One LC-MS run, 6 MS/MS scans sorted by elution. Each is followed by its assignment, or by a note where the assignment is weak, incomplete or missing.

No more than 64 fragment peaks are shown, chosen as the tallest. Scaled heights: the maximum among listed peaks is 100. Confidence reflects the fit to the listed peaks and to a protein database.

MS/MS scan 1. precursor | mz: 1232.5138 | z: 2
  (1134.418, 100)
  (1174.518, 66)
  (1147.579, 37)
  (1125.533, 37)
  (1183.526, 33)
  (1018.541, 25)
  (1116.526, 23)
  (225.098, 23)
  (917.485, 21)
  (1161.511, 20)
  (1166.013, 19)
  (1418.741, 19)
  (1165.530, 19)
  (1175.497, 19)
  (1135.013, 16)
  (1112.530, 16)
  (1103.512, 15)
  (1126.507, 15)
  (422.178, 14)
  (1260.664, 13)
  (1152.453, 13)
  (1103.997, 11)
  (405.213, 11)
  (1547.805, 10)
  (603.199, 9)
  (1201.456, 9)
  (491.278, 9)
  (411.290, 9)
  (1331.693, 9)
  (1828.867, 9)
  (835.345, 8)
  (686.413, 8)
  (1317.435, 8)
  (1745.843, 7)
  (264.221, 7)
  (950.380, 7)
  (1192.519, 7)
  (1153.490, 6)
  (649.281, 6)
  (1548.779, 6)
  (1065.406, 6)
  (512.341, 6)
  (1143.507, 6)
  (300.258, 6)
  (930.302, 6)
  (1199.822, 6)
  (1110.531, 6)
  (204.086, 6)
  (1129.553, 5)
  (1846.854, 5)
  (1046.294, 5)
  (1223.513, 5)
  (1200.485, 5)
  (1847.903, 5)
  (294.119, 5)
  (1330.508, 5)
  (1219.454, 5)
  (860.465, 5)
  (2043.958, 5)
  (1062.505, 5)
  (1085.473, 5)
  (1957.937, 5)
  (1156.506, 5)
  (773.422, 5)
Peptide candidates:
- HSS[Phospho]QTS[Phospho]EESAIETGSSSSTFIK[Label:2H(4)] [0.50]
- HSS[Phospho]QT[Phospho]SEESAIETGSSSSTFIK[Label:2H(4)] [0.35]
- HSSQT[Phospho]S[Phospho]EESAIETGSSSSTFIK[Label:2H(4)] [0.10]
Taxon: Homo sapiens
Labelled peaks under the best match:
  (1134.418, 100) unknown
  (1174.518, 66) unknown
  (1147.579, 37) y11
  (1125.533, 37) unknown
  (1183.526, 33) prec-H3PO4++
  (1018.541, 25) y10
  (1116.526, 23) unknown
  (225.098, 23) b2
  (917.485, 21) y9
  (1161.511, 20) unknown
  (1166.013, 19) unknown
  (1418.741, 19) y14
  (1165.530, 19) unknown
  (1175.497, 19) unknown
  (1135.013, 16) unknown
  (1112.530, 16) unknown
  (1103.512, 15) unknown
  (1126.507, 15) unknown
  (422.178, 14) b4-H3PO4
  (1260.664, 13) y12
  (1152.453, 13) unknown
  (1103.997, 11) unknown
  (405.213, 11) unknown
  (1547.805, 10) unknown
  (603.199, 9) b5-H2O
  (1201.456, 9) unknown
  (491.278, 9) unknown
  (411.290, 9) y3
  (1331.693, 9) y13
  (1828.867, 9) unknown
  (835.345, 8) unknown
  (686.413, 8) y6
  (1317.435, 8) b11
  (1745.843, 7) y17-H3PO4
  (264.221, 7) y2
  (950.380, 7) unknown
  (1192.519, 7) unknown
  (1153.490, 6) unknown
  (649.281, 6) unknown
  (1548.779, 6) unknown
  (1065.406, 6) unknown
  (512.341, 6) y4
  (1143.507, 6) unknown
  (300.258, 6) unknown
  (930.302, 6) unknown
  (1199.822, 6) unknown
  (1110.531, 6) unknown
  (204.086, 6) unknown
  (1129.553, 5) y11-H2O
  (1846.854, 5) y18-H3PO4
  (1046.294, 5) b8
  (1223.513, 5) prec-H2O++
  (1200.485, 5) unknown
  (1847.903, 5) unknown
  (294.119, 5) b3-H3PO4
  (1330.508, 5) unknown
  (1219.454, 5) b11-H3PO4
  (860.465, 5) y8
  (2043.958, 5) unknown
  (1062.505, 5) unknown
  (1085.473, 5) unknown
  (1957.937, 5) unknown
  (1156.506, 5) unknown
  (773.422, 5) y7

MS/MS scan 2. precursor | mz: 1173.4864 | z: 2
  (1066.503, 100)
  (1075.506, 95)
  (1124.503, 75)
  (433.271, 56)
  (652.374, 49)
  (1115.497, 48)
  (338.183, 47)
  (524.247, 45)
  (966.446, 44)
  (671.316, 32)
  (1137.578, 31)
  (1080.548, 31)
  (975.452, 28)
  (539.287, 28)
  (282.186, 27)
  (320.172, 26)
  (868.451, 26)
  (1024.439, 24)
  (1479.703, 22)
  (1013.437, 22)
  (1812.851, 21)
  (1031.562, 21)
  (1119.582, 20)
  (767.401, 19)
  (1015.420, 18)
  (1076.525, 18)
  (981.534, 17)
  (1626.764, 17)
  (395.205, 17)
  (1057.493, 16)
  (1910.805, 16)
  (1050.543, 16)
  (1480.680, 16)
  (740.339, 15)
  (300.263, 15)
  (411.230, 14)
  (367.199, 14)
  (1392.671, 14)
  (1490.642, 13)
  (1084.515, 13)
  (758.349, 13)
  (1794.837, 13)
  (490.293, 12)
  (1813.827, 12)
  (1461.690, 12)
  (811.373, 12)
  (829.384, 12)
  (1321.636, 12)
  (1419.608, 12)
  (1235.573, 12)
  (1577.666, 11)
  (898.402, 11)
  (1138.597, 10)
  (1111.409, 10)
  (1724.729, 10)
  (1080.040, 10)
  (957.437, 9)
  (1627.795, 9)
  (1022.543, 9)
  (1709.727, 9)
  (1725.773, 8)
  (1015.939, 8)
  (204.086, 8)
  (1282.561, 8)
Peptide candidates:
- SLHGEFSAS[Phospho]DSS[Phospho]LTDIQETR[Label:13C(6)] [0.85]
- SLHGEFSAS[Phospho]DS[Phospho]SLTDIQETR[Label:13C(6)] [0.10]
Error: +1.1 ppm
Backbone bonds with an ion: 14 of 19
Taxon: Homo sapiens
Labelled peaks under the best match:
  (1066.503, 100) unknown
  (1075.506, 95) unknown
  (1124.503, 75) prec-H3PO4++
  (433.271, 56) unknown
  (652.374, 49) y5
  (1115.497, 48) unknown
  (338.183, 47) b3
  (524.247, 45) b5
  (966.446, 44) unknown
  (671.316, 32) b6
  (1137.578, 31) y10-H3PO4
  (1080.548, 31) unknown
  (975.452, 28) unknown
  (539.287, 28) y4
  (282.186, 27) y2
  (320.172, 26) b3-H2O
  (868.451, 26) y7
  (1024.439, 24) y18-H3PO4++
  (1479.703, 22) unknown
  (1013.437, 22) b10-H3PO4
  (1812.851, 21) unknown
  (1031.562, 21) unknown
  (1119.582, 20) unknown
  (767.401, 19) y6
  (1015.420, 18) unknown
  (1076.525, 18) unknown
  (981.534, 17) y8
  (1626.764, 17) unknown
  (395.205, 17) b4
  (1057.493, 16) unknown
  (1910.805, 16) y17-H3PO4
  (1050.543, 16) unknown
  (1480.680, 16) unknown
  (740.339, 15) b7-H2O
  (300.263, 15) unknown
  (411.230, 14) y3
  (367.199, 14) unknown
  (1392.671, 14) unknown
  (1490.642, 13) y13-H3PO4
  (1084.515, 13) unknown
  (758.349, 13) b7
  (1794.837, 13) unknown
  (490.293, 12) unknown
  (1813.827, 12) unknown
  (1461.690, 12) unknown
  (811.373, 12) b8-H2O
  (829.384, 12) b8
  (1321.636, 12) unknown
  (1419.608, 12) y12-H3PO4
  (1235.573, 12) y10
  (1577.666, 11) unknown
  (898.402, 11) b9-H3PO4
  (1138.597, 10) unknown
  (1111.409, 10) b10
  (1724.729, 10) unknown
  (1080.040, 10) unknown
  (957.437, 9) unknown
  (1627.795, 9) unknown
  (1022.543, 9) unknown
  (1709.727, 9) unknown
  (1725.773, 8) unknown
  (1015.939, 8) unknown
  (204.086, 8) unknown
  (1282.561, 8) unknown

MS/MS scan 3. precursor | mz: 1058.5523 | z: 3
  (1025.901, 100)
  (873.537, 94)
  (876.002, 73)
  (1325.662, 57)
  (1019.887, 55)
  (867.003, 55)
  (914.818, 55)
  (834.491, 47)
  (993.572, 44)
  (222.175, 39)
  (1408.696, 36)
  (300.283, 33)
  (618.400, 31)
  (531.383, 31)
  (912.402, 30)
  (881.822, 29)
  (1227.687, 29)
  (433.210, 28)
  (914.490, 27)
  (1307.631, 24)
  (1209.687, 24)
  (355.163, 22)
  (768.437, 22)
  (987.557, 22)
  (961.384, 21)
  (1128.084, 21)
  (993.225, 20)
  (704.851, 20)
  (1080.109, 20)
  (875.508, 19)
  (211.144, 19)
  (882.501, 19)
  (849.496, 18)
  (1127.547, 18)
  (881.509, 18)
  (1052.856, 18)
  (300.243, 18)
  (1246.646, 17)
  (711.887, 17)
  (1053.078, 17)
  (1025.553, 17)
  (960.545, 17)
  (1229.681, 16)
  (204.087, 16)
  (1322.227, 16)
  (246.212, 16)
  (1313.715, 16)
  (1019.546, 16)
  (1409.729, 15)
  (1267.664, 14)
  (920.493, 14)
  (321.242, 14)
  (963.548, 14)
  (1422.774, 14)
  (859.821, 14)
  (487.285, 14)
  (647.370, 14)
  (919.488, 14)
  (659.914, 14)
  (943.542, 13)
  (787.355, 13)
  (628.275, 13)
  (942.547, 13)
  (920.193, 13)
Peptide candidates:
- VAFDPEQK[Label:2H(4)]PLHGVLK[Label:2H(4)]T[Phospho]PTSS[Phospho]PASSPLVAK[Label:2H(4)] [0.90]
- VAFDPEQK[Label:2H(4)]PLHGVLK[Label:2H(4)]T[Phospho]PTS[Phospho]SPASSPLVAK[Label:2H(4)] [0.05]
Error: -0.4 ppm
Backbone bonds with an ion: 13 of 28
Taxon: Homo sapiens
Labelled peaks under the best match:
  (1025.901, 100) prec-H3PO4+++
  (873.537, 94) y9
  (876.002, 73) b16-H3PO4++
  (1325.662, 57) y13
  (1019.887, 55) unknown
  (867.003, 55) unknown
  (914.818, 55) unknown
  (834.491, 47) b15++
  (993.572, 44) unknown
  (222.175, 39) y2
  (1408.696, 36) y14-H3PO4
  (300.283, 33) unknown
  (618.400, 31) y6
  (531.383, 31) y5
  (912.402, 30) unknown
  (881.822, 29) unknown
  (1227.687, 29) y13-H3PO4
  (433.210, 28) b4
  (914.490, 27) unknown
  (1307.631, 24) y13-H2O
  (1209.687, 24) unknown
  (355.163, 22) int(PEQ)
  (768.437, 22) b14++
  (987.557, 22) unknown
  (961.384, 21) unknown
  (1128.084, 21) y21++
  (993.225, 20) unknown
  (704.851, 20) y14-H3PO4++
  (1080.109, 20) unknown
  (875.508, 19) unknown
  (211.144, 19) int(PL)
  (882.501, 19) unknown
  (849.496, 18) unknown
  (1127.547, 18) y11
  (881.509, 18) unknown
  (1052.856, 18) unknown
  (300.243, 18) unknown
  (1246.646, 17) unknown
  (711.887, 17) b13++
  (1053.078, 17) unknown
  (1025.553, 17) unknown
  (960.545, 17) unknown
  (1229.681, 16) unknown
  (204.087, 16) unknown
  (1322.227, 16) y25-H3PO4++
  (246.212, 16) int(LK[Label:2H(4)])
  (1313.715, 16) y24-H2O++
  (1019.546, 16) unknown
  (1409.729, 15) unknown
  (1267.664, 14) unknown
  (920.493, 14) b8 13C
  (321.242, 14) y3
  (963.548, 14) unknown
  (1422.774, 14) b13
  (859.821, 14) unknown
  (487.285, 14) int(PEQK[Label:2H(4)])
  (647.370, 14) unknown
  (919.488, 14) b8
  (659.914, 14) unknown
  (943.542, 13) y10-H3PO4 13C
  (787.355, 13) b7
  (628.275, 13) unknown
  (942.547, 13) y10-H3PO4
  (920.193, 13) unknown

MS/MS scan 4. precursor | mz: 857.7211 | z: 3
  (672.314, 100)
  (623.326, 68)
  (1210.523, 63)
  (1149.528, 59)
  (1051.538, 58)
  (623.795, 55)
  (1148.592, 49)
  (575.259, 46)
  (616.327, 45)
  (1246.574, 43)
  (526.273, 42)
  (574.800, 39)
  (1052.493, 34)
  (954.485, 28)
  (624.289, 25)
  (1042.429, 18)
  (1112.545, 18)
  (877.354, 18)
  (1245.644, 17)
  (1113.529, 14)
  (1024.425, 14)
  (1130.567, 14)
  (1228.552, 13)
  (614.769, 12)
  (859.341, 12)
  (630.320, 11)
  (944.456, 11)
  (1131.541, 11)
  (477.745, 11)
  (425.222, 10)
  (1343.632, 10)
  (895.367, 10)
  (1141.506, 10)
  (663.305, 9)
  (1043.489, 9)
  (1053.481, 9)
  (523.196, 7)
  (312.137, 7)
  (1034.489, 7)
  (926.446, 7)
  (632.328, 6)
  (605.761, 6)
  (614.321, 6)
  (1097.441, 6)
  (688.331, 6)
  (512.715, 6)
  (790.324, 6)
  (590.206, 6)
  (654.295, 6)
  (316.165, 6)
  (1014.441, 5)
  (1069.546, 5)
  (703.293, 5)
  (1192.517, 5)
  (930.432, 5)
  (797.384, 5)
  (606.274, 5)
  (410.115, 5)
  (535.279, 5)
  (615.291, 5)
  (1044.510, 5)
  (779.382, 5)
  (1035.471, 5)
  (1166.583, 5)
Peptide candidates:
- IPMT[Phospho]PTSSFVSPPPPTAS[Phospho]PHSNR[Label:13C(6)] [0.30]
- IPMTPTS[Phospho]SFVSPPPPTAS[Phospho]PHSNR[Label:13C(6)] [0.30]
- PIMT[Phospho]PTSSFVSPPPPTAS[Phospho]PHSNR[Label:13C(6)] [0.10]
Labelled peaks under the best match:
  (672.314, 100) y12++
  (623.326, 68) b6-H3PO4
  (1210.523, 63) b11-H2O
  (1149.528, 59) y10
  (1051.538, 58) y10-H3PO4
  (623.795, 55) y11++
  (1148.592, 49) y11-H3PO4
  (575.259, 46) y10++
  (616.327, 45) y5
  (1246.574, 43) y11
  (526.273, 42) y10-H3PO4++
  (574.800, 39) y11-H3PO4++
  (1052.493, 34) unknown
  (954.485, 28) y9-H3PO4
  (624.289, 25) unknown
  (1042.429, 18) b9
  (1112.545, 18) unknown
  (877.354, 18) b8-H2O
  (1245.644, 17) y12-H3PO4
  (1113.529, 14) unknown
  (1024.425, 14) b9-H2O
  (1130.567, 14) b11-H3PO4
  (1228.552, 13) b11
  (614.769, 12) unknown
  (859.341, 12) unknown
  (630.320, 11) unknown
  (944.456, 11) b9-H3PO4
  (1131.541, 11) unknown
  (477.745, 11) y9-H3PO4++
  (425.222, 10) b4-H3PO4
  (1343.632, 10) y12
  (895.367, 10) b8
  (1141.506, 10) b10
  (663.305, 9) y12-H2O++
  (1043.489, 9) unknown
  (1053.481, 9) unknown
  (523.196, 7) b4
  (312.137, 7) unknown
  (1034.489, 7) unknown
  (926.446, 7) unknown
  (632.328, 6) unknown
  (605.761, 6) unknown
  (614.321, 6) unknown
  (1097.441, 6) unknown
  (688.331, 6) unknown
  (512.715, 6) unknown
  (790.324, 6) b7-H2O
  (590.206, 6) unknown
  (654.295, 6) unknown
  (316.165, 6) unknown
  (1014.441, 5) a9
  (1069.546, 5) unknown
  (703.293, 5) b6-H2O
  (1192.517, 5) unknown
  (930.432, 5) unknown
  (797.384, 5) b8-H3PO4
  (606.274, 5) unknown
  (410.115, 5) int(PMT[Phospho])
  (535.279, 5) unknown
  (615.291, 5) unknown
  (1044.510, 5) unknown
  (779.382, 5) unknown
  (1035.471, 5) unknown
  (1166.583, 5) unknown

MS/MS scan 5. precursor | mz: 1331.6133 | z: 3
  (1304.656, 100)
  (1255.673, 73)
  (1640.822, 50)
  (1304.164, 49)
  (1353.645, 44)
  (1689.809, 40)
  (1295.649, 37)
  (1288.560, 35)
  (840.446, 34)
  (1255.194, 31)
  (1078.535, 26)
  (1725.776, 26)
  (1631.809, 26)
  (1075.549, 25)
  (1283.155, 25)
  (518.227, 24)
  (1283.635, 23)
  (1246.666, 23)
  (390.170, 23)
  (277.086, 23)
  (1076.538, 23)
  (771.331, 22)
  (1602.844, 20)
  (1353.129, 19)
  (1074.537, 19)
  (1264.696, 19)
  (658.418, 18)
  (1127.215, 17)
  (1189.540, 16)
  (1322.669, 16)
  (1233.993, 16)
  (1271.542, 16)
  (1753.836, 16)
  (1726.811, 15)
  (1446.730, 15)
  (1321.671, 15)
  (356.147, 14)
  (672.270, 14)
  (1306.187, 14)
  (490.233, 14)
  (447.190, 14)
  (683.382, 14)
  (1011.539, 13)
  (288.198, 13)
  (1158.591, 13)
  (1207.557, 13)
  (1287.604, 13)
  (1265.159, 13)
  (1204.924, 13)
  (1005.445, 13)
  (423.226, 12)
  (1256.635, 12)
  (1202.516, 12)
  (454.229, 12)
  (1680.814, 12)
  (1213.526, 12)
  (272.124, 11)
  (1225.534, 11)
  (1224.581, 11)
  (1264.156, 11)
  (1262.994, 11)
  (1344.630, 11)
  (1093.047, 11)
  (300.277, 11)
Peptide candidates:
- M[Oxidation]ELGAPEEMGQVPPLDS[Phospho]R[Label:13C(6)]PSS[Phospho]PALYFTHDASLVHK[Label:2H(4)] [0.40]
- M[Oxidation]ELGAPEEMGQVPPLDSR[Label:13C(6)]PS[Phospho]S[Phospho]PALYFTHDASLVHK[Label:2H(4)] [0.40]
- M[Oxidation]ELGAPEEMGQVPPLDS[Phospho]R[Label:13C(6)]PS[Phospho]SPALYFTHDASLVHK[Label:2H(4)] [0.05]
Taxon: Homo sapiens
Labelled peaks under the best match:
  (1304.656, 100) y11-NH3
  (1255.673, 73) unknown
  (1640.822, 50) y29-H3PO4++
  (1304.164, 49) y23-H3PO4++
  (1353.645, 44) unknown
  (1689.809, 40) y29++
  (1295.649, 37) unknown
  (1288.560, 35) b12
  (840.446, 34) unknown
  (1255.194, 31) unknown
  (1078.535, 26) unknown
  (1725.776, 26) unknown
  (1631.809, 26) unknown
  (1075.549, 25) unknown
  (1283.155, 25) unknown
  (518.227, 24) b5
  (1283.635, 23) unknown
  (1246.666, 23) unknown
  (390.170, 23) b3
  (277.086, 23) b2
  (1076.538, 23) unknown
  (771.331, 22) unknown
  (1602.844, 20) y14
  (1353.129, 19) y23++
  (1074.537, 19) unknown
  (1264.696, 19) unknown
  (658.418, 18) y6
  (1127.215, 17) unknown
  (1189.540, 16) unknown
  (1322.669, 16) y11 13C
  (1233.993, 16) unknown
  (1271.542, 16) b12-NH3
  (1753.836, 16) unknown
  (1726.811, 15) unknown
  (1446.730, 15) unknown
  (1321.671, 15) y11
  (356.147, 14) int(PEE)
  (672.270, 14) int(PEEMGQ)
  (1306.187, 14) unknown
  (490.233, 14) a5
  (447.190, 14) b4
  (683.382, 14) unknown
  (1011.539, 13) y9
  (288.198, 13) y2
  (1158.591, 13) unknown
  (1207.557, 13) unknown
  (1287.604, 13) b24-H3PO4++
  (1265.159, 13) unknown
  (1204.924, 13) unknown
  (1005.445, 13) unknown
  (423.226, 12) int(PPLD)
  (1256.635, 12) unknown
  (1202.516, 12) unknown
  (454.229, 12) b5-CH4SO
  (1680.814, 12) unknown
  (1213.526, 12) unknown
  (272.124, 11) unknown
  (1225.534, 11) unknown
  (1224.581, 11) unknown
  (1264.156, 11) unknown
  (1262.994, 11) unknown
  (1344.630, 11) y23-NH3++
  (1093.047, 11) y19-H3PO4++
  (300.277, 11) unknown

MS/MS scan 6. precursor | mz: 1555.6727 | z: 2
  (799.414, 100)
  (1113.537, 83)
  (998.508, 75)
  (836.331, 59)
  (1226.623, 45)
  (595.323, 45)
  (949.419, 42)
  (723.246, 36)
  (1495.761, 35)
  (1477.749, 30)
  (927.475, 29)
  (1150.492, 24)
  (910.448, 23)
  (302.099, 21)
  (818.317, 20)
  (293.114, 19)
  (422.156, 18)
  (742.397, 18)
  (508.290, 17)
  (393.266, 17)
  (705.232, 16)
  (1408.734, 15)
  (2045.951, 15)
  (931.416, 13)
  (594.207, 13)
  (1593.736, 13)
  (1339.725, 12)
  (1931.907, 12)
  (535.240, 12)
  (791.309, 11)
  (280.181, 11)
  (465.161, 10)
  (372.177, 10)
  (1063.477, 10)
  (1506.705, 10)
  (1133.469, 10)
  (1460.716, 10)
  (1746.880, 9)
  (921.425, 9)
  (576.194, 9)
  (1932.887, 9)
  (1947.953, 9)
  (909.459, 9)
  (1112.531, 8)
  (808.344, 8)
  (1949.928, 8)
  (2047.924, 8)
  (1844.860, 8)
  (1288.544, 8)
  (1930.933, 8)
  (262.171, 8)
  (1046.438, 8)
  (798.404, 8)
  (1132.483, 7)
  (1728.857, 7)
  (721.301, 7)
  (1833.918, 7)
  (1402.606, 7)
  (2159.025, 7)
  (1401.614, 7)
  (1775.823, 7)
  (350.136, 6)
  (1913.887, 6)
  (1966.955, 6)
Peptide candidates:
- DGEYEELLNSSS[Phospho]ISS[Phospho]LLDAQGFSDLEK[Label:2H(4)] [0.60]
- DGEYEELLNSS[Phospho]SISS[Phospho]LLDAQGFSDLEK[Label:2H(4)] [0.35]
Taxon: Homo sapiens
Labelled peaks under the best match:
  (799.414, 100) y7
  (1113.537, 83) y10
  (998.508, 75) y9
  (836.331, 59) b7
  (1226.623, 45) y11
  (595.323, 45) y5
  (949.419, 42) b8
  (723.246, 36) b6
  (1495.761, 35) y14-H3PO4
  (1477.749, 30) unknown
  (927.475, 29) y8
  (1150.492, 24) b10
  (910.448, 23) y8-NH3
  (302.099, 21) b3
  (818.317, 20) b7-H2O
  (293.114, 19) int(EY)
  (422.156, 18) int(EYE)
  (742.397, 18) y6
  (508.290, 17) y4
  (393.266, 17) y3
  (705.232, 16) b6-H2O
  (1408.734, 15) y13-H3PO4
  (2045.951, 15) unknown
  (931.416, 13) b8-H2O
  (594.207, 13) b5
  (1593.736, 13) y14
  (1339.725, 12) unknown
  (1931.907, 12) unknown
  (535.240, 12) int(YEEL)
  (791.309, 11) unknown
  (280.181, 11) y2
  (465.161, 10) b4
  (372.177, 10) int(EEL)
  (1063.477, 10) unknown
  (1506.705, 10) y13
  (1133.469, 10) b10-NH3
  (1460.716, 10) unknown
  (1746.880, 9) unknown
  (921.425, 9) a8
  (576.194, 9) b5-H2O
  (1932.887, 9) unknown
  (1947.953, 9) unknown
  (909.459, 9) y8-H2O
  (1112.531, 8) unknown
  (808.344, 8) unknown
  (1949.928, 8) y18-H3PO4
  (2047.924, 8) unknown
  (1844.860, 8) unknown
  (1288.544, 8) unknown
  (1930.933, 8) unknown
  (262.171, 8) y2-H2O
  (1046.438, 8) b9-NH3
  (798.404, 8) unknown
  (1132.483, 7) b10-H2O
  (1728.857, 7) unknown
  (721.301, 7) unknown
  (1833.918, 7) unknown
  (1402.606, 7) unknown
  (2159.025, 7) unknown
  (1401.614, 7) unknown
  (1775.823, 7) y16-H3PO4
  (350.136, 6) int(GEY)
  (1913.887, 6) unknown
  (1966.955, 6) unknown

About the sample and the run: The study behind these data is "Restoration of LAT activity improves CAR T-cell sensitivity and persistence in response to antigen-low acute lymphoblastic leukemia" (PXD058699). Organism(s): Homo sapiens. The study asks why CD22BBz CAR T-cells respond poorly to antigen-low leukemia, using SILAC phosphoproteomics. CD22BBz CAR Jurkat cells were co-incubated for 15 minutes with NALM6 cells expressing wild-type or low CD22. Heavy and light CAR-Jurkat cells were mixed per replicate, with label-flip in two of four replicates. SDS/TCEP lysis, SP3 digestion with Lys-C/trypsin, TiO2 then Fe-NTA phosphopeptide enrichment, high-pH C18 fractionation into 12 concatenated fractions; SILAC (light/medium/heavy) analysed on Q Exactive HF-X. The digesting enzyme was trypsin. Which instrument and fragmentation? Q Exactive HF-X and HCD.